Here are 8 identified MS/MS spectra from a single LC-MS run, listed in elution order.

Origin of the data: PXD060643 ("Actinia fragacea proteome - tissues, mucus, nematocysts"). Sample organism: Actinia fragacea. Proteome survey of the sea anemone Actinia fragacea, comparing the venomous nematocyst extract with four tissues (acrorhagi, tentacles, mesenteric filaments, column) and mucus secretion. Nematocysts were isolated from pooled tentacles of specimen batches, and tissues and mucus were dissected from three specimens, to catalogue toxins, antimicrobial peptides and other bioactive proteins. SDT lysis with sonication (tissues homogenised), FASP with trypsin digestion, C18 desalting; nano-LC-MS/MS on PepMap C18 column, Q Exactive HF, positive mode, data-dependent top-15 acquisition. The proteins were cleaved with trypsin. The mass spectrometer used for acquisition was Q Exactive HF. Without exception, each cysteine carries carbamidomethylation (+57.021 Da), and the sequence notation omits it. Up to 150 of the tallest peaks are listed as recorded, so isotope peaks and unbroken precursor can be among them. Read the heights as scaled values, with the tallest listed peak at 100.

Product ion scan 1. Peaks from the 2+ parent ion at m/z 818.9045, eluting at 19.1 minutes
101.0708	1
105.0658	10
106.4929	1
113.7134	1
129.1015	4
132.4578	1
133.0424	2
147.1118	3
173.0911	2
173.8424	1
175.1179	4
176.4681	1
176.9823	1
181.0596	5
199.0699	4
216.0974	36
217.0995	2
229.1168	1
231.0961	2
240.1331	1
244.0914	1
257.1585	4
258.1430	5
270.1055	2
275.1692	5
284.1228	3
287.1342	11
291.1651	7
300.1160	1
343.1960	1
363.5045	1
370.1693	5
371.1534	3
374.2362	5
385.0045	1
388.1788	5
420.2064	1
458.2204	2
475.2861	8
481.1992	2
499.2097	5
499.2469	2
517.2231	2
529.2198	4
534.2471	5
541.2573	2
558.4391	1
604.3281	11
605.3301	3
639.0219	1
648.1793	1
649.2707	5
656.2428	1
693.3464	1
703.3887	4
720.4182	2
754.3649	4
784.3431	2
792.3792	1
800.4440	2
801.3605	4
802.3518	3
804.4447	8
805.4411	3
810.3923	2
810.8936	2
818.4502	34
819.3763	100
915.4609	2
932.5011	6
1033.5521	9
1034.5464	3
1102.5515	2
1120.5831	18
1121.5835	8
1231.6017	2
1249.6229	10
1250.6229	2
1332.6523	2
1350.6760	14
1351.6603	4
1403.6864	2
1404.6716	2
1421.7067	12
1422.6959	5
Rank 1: SQATESTQTVETVQK
ID confidence: 0.99
Formula: C66H113N19O29
Calculated monoisotopic mass: 1635.7952 Da
Precursor error: -0.4 ppm
Annotation:
y1 147.1118
y2 275.1692
y3 374.2362
y4 475.2861
y5 604.3281
y6 703.3887
y7 804.4447
y8 932.5011
y9 1033.5521
y10 1120.5831
y11 1249.6229
y12 1350.6760
y13 1421.7067
b2 216.0974
b3 287.1342
b4 388.1788
b5 517.2231
y1-H2O 129.1015
y2-H2O 257.1585
y2-NH3 258.1430
y11-H2O 1231.6017
y12-H2O 1332.6523
y13-H2O 1403.6864
y13-NH3 1404.6716
b2-NH3 199.0699
b3-NH3 270.1055
b4-H2O 370.1693
b4-NH3 371.1534
b5-H2O 499.2097
precursor-NH3 2+ 810.3923
AT internal 173.0911
VE internal 229.1168
TE internal 231.0961
QTVE internal 458.2204
immonium Q 101.0708
b2 isotope 217.0995
y5 isotope 605.3301
y7 isotope 805.4411
precursor-NH3 2+ isotope 810.8936
y9 isotope 1034.5464
y10 isotope 1121.5835
y11 isotope 1250.6229

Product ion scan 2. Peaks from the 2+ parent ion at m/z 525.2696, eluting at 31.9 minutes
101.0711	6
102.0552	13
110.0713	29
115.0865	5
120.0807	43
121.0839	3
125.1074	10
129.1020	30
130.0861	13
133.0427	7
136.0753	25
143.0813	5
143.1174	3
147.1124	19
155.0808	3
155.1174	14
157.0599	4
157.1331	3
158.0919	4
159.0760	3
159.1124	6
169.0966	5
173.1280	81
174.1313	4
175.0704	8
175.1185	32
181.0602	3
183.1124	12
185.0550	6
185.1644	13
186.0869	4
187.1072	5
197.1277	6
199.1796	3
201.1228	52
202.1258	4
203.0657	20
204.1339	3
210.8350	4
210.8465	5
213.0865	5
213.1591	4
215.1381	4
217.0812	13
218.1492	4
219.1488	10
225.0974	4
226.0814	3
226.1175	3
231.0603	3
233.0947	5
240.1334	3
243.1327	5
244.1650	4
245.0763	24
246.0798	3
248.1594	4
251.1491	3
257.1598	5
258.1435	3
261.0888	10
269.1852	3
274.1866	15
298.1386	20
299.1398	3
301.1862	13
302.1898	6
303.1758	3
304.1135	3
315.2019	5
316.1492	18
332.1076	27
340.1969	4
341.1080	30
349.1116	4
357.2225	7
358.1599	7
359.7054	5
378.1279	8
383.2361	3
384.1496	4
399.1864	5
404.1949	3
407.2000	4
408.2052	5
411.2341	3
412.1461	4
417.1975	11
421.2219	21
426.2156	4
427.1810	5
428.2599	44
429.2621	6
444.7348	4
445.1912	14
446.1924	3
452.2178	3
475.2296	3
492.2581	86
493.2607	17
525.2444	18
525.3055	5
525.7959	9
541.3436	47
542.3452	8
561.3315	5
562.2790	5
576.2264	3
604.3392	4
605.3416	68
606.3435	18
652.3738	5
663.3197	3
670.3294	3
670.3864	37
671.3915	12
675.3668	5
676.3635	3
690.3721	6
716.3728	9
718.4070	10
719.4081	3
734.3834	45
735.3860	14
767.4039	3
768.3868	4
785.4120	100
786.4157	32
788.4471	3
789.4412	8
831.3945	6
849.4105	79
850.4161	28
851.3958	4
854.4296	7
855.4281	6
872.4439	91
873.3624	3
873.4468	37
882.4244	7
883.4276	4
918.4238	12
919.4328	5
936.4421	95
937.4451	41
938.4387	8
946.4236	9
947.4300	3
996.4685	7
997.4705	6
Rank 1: LSDELAM[+15.9949]VR
ID confidence: 0.99
Formula: C43H76N12O16S
Calculated monoisotopic mass: 1048.5223 Da
Precursor error: +2.2 ppm
Annotation:
y1 175.1185
y2 274.1866
y3 421.2219
y4 492.2581
y5 605.3416
y5 2+ 303.1758
y6 734.3834
y7 849.4105
y8 936.4421
b2 201.1228
b3 316.1492
b4 445.1912
y1-NH3 158.0919
y2-NH3 257.1598
y3-CH4SO 357.2225
y3-NH3 404.1949
y4-CH4SO 428.2599
y4-NH3 475.2296
y5-CH4SO 541.3436
y6-CH4SO 670.3864
y6-H2O 716.3728
y7-CH4SO 785.4120
y7-H2O 831.3945
y8-CH4SO 872.4439
y8-H2O 918.4238
b2-H2O 183.1124
b3-H2O 298.1386
b4-H2O 427.1810
a2 173.1280
a4 417.1975
SD-CO internal 175.0704
SD-H2O internal 185.0550
SD internal 203.0657
EL-CO internal 215.1381
DE-CO internal 217.0812
EL internal 243.1327
DE internal 245.0763
SDE internal 332.1076
DEL internal 358.1599
immonium E 102.0552
a2 isotope 174.1313
b2 isotope 202.1258
DE internal isotope 246.0798
b3-H2O isotope 299.1398
y4-CH4SO isotope 429.2621
b4 isotope 446.1924
y4 isotope 493.2607
y5-CH4SO isotope 542.3452
y5 isotope 606.3435
y6-CH4SO isotope 671.3915
y6 isotope 735.3860
y7-CH4SO isotope 786.4157
y7 isotope 850.4161
y8-CH4SO isotope 873.4468
y8-H2O isotope 919.4328
y8 isotope 937.4451

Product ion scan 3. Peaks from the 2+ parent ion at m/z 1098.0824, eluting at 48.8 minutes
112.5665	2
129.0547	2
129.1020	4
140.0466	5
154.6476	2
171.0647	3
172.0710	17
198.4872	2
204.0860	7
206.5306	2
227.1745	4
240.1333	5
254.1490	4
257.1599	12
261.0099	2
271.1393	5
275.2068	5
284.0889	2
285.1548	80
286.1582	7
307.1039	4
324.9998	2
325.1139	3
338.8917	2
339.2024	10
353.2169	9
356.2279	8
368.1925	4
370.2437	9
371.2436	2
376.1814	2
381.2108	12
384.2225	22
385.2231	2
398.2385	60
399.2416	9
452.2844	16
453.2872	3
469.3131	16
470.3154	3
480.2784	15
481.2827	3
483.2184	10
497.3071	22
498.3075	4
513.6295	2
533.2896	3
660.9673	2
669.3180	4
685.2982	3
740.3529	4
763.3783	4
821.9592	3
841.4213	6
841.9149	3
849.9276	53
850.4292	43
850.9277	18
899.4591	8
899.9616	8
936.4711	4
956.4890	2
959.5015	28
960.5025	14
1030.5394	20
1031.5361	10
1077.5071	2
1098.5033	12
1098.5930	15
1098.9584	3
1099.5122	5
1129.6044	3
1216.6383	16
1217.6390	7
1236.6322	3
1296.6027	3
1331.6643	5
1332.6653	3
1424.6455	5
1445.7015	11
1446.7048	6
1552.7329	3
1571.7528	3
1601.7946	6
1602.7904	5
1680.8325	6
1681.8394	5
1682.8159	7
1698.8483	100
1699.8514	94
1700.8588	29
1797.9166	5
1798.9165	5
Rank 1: GNILVPGVNDSVAPVTEEEKK
ID confidence: 0.98
Formula: C95H159N25O34
Calculated monoisotopic mass: 2194.1481 Da
Precursor error: +1.0 ppm
Annotation:
y2 275.2068
y4 533.2896
y6 763.3783
y8 959.5015
y9 1030.5394
y10 1129.6044
y11 1216.6383
y12 1331.6643
y13 1445.7015
y15 1601.7946
y16 1698.8483
y16 2+ 849.9276
y17 1797.9166
y17 2+ 899.4591
b2 172.0710
b3 285.1548
b4 398.2385
b5 497.3071
y1-H2O 129.1020
y16-H2O 1680.8325
y16-NH3 2+ 841.4213
b4-NH3 381.2108
b5-NH3 480.2784
a3 257.1599
a4 370.2437
a5 469.3131
IL internal 227.1745
VPG internal 254.1490
GVN internal 271.1393
VPGV internal 353.2169
PGVN internal 368.1925
PGVND internal 483.2184
PVTEEE internal 685.2982
b3 isotope 286.1582
a4 isotope 371.2436
b4 isotope 399.2416
a5 isotope 470.3154
b5-NH3 isotope 481.2827
b5 isotope 498.3075
y16 2+ isotope 850.4292
y16 2+ 2nd isotope 850.9277
y17 2+ isotope 899.9616
y8 isotope 960.5025
y9 isotope 1031.5361
y11 isotope 1217.6390
y12 isotope 1332.6653
y13 isotope 1446.7048
y15 isotope 1602.7904
y16-H2O isotope 1681.8394
y16 isotope 1699.8514
y16 2nd isotope 1700.8588
y17 isotope 1798.9165

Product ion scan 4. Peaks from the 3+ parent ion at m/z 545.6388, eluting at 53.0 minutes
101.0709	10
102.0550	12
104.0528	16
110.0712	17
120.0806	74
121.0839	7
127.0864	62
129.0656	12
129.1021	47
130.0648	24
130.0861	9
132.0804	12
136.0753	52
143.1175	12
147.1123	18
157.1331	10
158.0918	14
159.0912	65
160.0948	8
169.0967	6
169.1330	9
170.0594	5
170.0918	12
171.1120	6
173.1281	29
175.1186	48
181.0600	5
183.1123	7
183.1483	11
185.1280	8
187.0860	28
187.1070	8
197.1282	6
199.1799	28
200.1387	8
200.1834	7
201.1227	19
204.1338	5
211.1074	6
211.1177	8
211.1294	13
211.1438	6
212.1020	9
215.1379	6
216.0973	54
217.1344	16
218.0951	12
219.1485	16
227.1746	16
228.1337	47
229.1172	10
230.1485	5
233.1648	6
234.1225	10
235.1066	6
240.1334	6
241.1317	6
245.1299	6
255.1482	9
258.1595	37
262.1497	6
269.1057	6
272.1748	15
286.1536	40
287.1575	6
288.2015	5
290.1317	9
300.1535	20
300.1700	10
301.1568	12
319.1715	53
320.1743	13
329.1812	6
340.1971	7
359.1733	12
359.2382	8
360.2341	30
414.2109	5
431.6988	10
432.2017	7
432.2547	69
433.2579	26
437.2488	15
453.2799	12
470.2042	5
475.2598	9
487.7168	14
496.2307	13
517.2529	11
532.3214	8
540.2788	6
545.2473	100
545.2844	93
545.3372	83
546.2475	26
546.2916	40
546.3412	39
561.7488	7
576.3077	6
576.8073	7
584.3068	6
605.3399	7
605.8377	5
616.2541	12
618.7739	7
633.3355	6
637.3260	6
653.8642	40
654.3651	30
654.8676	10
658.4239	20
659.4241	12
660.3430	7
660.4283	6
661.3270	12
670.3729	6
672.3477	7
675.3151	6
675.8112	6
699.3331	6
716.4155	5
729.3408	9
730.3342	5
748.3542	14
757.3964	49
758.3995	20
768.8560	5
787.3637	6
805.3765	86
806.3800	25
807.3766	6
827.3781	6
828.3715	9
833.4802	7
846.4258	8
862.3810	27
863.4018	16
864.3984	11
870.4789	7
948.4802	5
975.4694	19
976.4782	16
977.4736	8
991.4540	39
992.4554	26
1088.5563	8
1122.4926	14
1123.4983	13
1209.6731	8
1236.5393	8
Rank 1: TNLPPNKIPWDALR
ID confidence: 0.99
Formula: C75H119N21O20
Calculated monoisotopic mass: 1633.8940 Da
Precursor error: +0.3 ppm
Annotation:
y1 175.1186
y2 288.2015
y3 359.2382
y5 660.3430
y6 757.3964
y7 870.4789
y10 1209.6731
y10 2+ 605.3399
y11 2+ 653.8642
b2 216.0973
b3 329.1812
b6 637.3260
y1-NH3 158.0918
immonium W 159.0912
immonium W isotope 160.0948
y10 2+ isotope 605.8377
y11 2+ isotope 654.3651
y11 2+ 2nd isotope 654.8676
y6 isotope 758.3995

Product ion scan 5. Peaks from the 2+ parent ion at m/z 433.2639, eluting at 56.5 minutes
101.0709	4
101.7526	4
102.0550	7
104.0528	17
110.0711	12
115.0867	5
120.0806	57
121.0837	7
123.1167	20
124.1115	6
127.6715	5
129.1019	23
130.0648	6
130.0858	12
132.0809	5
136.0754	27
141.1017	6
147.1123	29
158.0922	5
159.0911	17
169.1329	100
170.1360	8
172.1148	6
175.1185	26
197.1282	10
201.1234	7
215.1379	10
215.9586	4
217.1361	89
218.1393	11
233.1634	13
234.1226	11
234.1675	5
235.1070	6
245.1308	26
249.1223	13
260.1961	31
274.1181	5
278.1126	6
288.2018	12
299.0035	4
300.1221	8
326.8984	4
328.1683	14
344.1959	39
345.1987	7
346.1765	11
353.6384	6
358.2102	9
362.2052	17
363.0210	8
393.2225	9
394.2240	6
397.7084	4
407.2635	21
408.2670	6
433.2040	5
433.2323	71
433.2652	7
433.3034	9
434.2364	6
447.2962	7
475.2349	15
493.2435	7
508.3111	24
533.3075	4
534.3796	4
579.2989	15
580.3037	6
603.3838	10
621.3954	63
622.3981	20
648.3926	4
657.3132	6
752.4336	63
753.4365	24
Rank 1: IMLTFIK
ID confidence: 0.99
Formula: C42H72N8O9S
Calculated monoisotopic mass: 864.5143 Da
Precursor error: -1.2 ppm
Annotation:
y1 147.1123
y2 260.1961
y3 407.2635
y4 508.3111
y5 621.3954
y6 752.4336
b2 245.1308
b3 358.2102
y1-H2O 129.1019
y1-NH3 130.0858
y5-H2O 603.3838
a2 217.1361
precursor 2+ 433.2652
LT-H2O internal 197.1282
LT internal 215.1379
TF internal 249.1223
MLT-H2O internal 328.1683
LTF-H2O internal 344.1959
MLT internal 346.1765
LTF internal 362.2052
MLTF internal 493.2435
immonium M 104.0528
immonium F 120.0806
immonium F isotope 121.0837
a2 isotope 218.1393
LTF-H2O internal isotope 345.1987
y3 isotope 408.2670
y5 isotope 622.3981
y6 isotope 753.4365

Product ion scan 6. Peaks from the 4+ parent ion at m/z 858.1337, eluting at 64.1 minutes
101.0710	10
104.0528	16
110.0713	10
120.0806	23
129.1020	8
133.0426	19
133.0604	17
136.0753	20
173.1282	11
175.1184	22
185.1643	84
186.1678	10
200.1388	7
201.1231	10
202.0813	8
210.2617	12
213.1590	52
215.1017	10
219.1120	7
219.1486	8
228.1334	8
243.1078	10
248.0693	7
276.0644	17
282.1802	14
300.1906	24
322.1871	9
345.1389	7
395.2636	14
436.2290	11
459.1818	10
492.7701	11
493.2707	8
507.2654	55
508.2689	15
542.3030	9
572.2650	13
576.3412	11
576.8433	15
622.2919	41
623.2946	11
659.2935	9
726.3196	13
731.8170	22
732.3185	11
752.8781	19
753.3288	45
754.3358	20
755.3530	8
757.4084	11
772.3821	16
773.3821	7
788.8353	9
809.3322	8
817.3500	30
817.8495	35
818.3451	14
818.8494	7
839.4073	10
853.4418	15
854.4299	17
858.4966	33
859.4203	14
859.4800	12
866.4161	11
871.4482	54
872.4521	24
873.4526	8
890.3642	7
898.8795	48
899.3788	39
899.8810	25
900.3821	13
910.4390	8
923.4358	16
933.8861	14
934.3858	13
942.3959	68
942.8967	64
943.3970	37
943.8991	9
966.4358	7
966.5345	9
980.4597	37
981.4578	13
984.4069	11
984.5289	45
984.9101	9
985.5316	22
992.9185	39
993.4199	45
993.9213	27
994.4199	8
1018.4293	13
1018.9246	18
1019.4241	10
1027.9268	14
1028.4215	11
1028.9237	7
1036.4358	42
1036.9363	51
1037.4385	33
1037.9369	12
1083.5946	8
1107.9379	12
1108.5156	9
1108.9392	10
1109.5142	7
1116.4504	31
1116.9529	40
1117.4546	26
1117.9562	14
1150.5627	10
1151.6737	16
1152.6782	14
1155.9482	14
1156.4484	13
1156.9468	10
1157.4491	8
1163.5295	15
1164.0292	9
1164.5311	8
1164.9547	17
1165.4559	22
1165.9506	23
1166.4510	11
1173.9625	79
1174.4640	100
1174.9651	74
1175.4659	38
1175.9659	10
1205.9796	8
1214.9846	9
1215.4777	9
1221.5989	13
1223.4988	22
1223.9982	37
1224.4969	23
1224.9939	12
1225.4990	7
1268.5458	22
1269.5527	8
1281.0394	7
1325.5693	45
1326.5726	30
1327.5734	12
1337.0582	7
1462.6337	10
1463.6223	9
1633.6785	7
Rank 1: LVSLSEQNLVDCSTSYGNHGCQGGLMDNAFR
ID confidence: 0.99
Formula: C141H221N43O51S3
Calculated monoisotopic mass: 3428.5184 Da
Precursor error: -3.7 ppm
Annotation:
y1 175.1184
y2 322.1871
y4 507.2654
y5 622.2919
y6 753.3288
y7 866.4161
y8 923.4358
y9 980.4597
y10 1108.5156
y11 1268.5458
y12 1325.5693
y13 1462.6337
y13 2+ 731.8170
y14 2+ 788.8353
y15 1633.6785
y15 2+ 817.3500
y16 2+ 898.8795
y17 2+ 942.3959
y18 2+ 992.9185
y19 2+ 1036.4358
y20 2+ 1116.4504
y21 2+ 1173.9625
y22 2+ 1223.4988
y24 2+ 1337.0582
b2 213.1590
b3 300.1906
b7 757.4084
b8 871.4482
b9 984.5289
b10 1083.5946
y16-NH3 2+ 890.3642
y17-NH3 2+ 933.8861
y18-NH3 2+ 984.4069
y19-NH3 2+ 1027.9268
y20-NH3 2+ 1107.9379
y21-H2O 2+ 1164.9547
y22-NH3 2+ 1214.9846
b3-H2O 282.1802
b4-H2O 395.2636
b8-H2O 853.4418
b8-NH3 854.4299
a2 185.1643
SL-CO internal 173.1282
NL-CO internal 200.1388
SL internal 201.1231
VD internal 215.1017
AF internal 219.1120
NL internal 228.1334
QN internal 243.1078
CS internal 248.0693
DC internal 276.0644
SEQ internal 345.1389
SEQN internal 459.1818
immonium Q 101.0710
immonium M 104.0528
immonium H 110.0713
immonium F 120.0806
immonium C(cam) 133.0426
immonium Y 136.0753
a2 isotope 186.1678
y4 isotope 508.2689
y5 isotope 623.2946
y13 2+ isotope 732.3185
y6 isotope 754.3358
y15 2+ isotope 817.8495
y15 2+ 2nd isotope 818.3451
y15 2+ 3rd isotope 818.8494
b8 isotope 872.4521
b8 2nd isotope 873.4526
y16 2+ isotope 899.3788
y16 2+ 2nd isotope 899.8810
y16 2+ 3rd isotope 900.3821
y17-NH3 2+ isotope 934.3858
y17 2+ isotope 942.8967
y17 2+ 2nd isotope 943.3970
y17 2+ 3rd isotope 943.8991
y9 isotope 981.4578
y18-NH3 2+ isotope 984.9101
b9 isotope 985.5316
y18 2+ isotope 993.4199
y18 2+ 2nd isotope 993.9213
y18 2+ 3rd isotope 994.4199
y19-NH3 2+ isotope 1028.4215
y19-NH3 2+ 2nd isotope 1028.9237
y19 2+ isotope 1036.9363
y19 2+ 2nd isotope 1037.4385
y19 2+ 3rd isotope 1037.9369
y10 isotope 1109.5142
y20 2+ isotope 1116.9529
y20 2+ 2nd isotope 1117.4546
y20 2+ 3rd isotope 1117.9562
y21-H2O 2+ isotope 1165.4559
y21-H2O 2+ 2nd isotope 1165.9506
y21-H2O 2+ 3rd isotope 1166.4510
y21 2+ isotope 1174.4640
y21 2+ 2nd isotope 1174.9651
y21 2+ 3rd isotope 1175.4659
y22-NH3 2+ isotope 1215.4777
y22 2+ isotope 1223.9982
y22 2+ 2nd isotope 1224.4969
y22 2+ 3rd isotope 1224.9939
y11 isotope 1269.5527
y12 isotope 1326.5726
y12 2nd isotope 1327.5734

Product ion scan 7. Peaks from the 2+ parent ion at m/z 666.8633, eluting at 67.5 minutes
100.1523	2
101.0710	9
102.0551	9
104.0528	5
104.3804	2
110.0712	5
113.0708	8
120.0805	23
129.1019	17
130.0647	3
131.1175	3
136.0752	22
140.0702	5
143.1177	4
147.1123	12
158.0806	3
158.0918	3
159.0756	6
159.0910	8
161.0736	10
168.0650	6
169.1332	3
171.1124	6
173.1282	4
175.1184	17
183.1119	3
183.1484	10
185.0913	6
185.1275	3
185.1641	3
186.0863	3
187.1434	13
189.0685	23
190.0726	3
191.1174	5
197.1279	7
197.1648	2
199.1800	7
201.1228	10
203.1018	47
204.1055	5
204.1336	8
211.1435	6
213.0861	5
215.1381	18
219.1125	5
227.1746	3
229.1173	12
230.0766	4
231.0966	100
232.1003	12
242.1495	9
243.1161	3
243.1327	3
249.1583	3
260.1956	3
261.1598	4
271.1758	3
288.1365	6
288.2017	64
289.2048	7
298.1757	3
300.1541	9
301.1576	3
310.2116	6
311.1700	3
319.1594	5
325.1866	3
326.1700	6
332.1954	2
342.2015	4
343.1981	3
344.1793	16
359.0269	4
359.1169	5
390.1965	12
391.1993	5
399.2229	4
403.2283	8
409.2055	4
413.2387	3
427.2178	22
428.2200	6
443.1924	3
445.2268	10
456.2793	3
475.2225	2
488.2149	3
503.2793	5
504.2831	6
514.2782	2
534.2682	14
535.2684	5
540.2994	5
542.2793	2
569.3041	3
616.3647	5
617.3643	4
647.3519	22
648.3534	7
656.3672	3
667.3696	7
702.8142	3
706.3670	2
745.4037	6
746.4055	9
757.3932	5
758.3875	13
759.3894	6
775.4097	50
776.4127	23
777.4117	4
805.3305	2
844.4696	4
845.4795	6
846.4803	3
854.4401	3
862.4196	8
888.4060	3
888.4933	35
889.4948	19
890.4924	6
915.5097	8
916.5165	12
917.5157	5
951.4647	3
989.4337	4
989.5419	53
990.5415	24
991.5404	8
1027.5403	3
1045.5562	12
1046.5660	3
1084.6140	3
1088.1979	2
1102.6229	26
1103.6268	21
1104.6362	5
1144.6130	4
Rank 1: TELTIQIMDLR
ID confidence: 0.99
Formula: C57H101N15O19S
Calculated monoisotopic mass: 1331.7119 Da
Precursor error: +0.1 ppm
Annotation:
y1 175.1184
y2 288.2017
y3 403.2283
y4 534.2682
y5 647.3519
y6 775.4097
y7 888.4933
y8 989.5419
y9 1102.6229
b2 231.0966
b3 344.1793
b4 445.2268
y1-NH3 158.0918
y2-NH3 271.1758
y6-H2O 757.3932
y6-NH3 758.3875
y9-H2O 1084.6140
b2-H2O 213.0861
b3-H2O 326.1700
b4-H2O 427.2178
b5-H2O 540.2994
a2 203.1018
LT-CO internal 187.1434
LT-H2O internal 197.1279
DL-CO internal 201.1228
LT internal 215.1381
DL internal 229.1173
IQ internal 242.1495
EL internal 243.1327
TIQ-H2O internal 325.1866
TIQ internal 343.1981
LTIQ internal 456.2793
immonium Q 101.0710
immonium E 102.0551
immonium M 104.0528
a2 isotope 204.1055
b2 isotope 232.1003
y2 isotope 289.2048
b4-H2O isotope 428.2200
y4 isotope 535.2684
y5 isotope 648.3534
y6-NH3 isotope 759.3894
y6 isotope 776.4127
y6 2nd isotope 777.4117
y7 isotope 889.4948
y7 2nd isotope 890.4924
y8 isotope 990.5415
y8 2nd isotope 991.5404
y9 isotope 1103.6268
y9 2nd isotope 1104.6362
Further peaks fit a co-eluting peptide: GMVEAVELIADGK, charge 2, m/z 666.35; its peaks: y1 147.1123, b2 189.0685, y2 204.1336, b3 288.1365, y3 319.1594, y4 390.1965, b5 488.2149, y5 503.2793, y6 616.3647, y7 745.4037, y8 844.4696, y9 915.5097

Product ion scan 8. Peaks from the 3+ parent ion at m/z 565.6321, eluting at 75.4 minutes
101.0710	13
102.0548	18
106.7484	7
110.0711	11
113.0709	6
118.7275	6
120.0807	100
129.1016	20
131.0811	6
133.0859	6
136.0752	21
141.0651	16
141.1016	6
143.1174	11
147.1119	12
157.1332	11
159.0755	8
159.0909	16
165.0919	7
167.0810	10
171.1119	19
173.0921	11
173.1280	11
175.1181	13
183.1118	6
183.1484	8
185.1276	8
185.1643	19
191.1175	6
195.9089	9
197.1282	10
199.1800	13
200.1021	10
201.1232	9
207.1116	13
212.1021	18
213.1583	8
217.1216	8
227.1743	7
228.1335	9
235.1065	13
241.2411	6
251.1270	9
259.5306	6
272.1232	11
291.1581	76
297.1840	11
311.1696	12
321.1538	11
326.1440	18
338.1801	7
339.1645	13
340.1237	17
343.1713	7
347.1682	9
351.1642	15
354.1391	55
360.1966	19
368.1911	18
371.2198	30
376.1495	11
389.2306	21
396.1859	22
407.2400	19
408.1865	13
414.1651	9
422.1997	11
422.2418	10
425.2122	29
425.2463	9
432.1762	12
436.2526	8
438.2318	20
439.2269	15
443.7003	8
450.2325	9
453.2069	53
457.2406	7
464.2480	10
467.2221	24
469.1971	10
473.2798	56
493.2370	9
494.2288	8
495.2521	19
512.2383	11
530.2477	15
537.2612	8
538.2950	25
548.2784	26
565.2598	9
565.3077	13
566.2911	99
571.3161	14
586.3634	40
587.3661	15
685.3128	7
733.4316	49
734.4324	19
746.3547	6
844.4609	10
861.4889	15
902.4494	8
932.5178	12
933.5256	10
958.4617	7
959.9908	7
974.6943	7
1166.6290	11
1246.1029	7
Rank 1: GTAEAVSFAQFLINAR
ID confidence: 0.99
Formula: C76H119N21O23
Calculated monoisotopic mass: 1693.8788 Da
Precursor error: -2.5 ppm
Annotation:
y1 175.1181
y3 360.1966
y4 473.2798
y5 586.3634
y6 733.4316
y7 861.4889
y8 932.5178
y10 1166.6290
b2 159.0755
y3-NH3 343.1713
y7-NH3 844.4609
b2-H2O 141.0651
b3-H2O 212.1021
a2 131.0811
AEA internal 272.1232
FAQ internal 347.1682
immonium Q 101.0710
immonium E 102.0548
immonium F 120.0807
y5 isotope 587.3661
y6 isotope 734.4324
y8 isotope 933.5256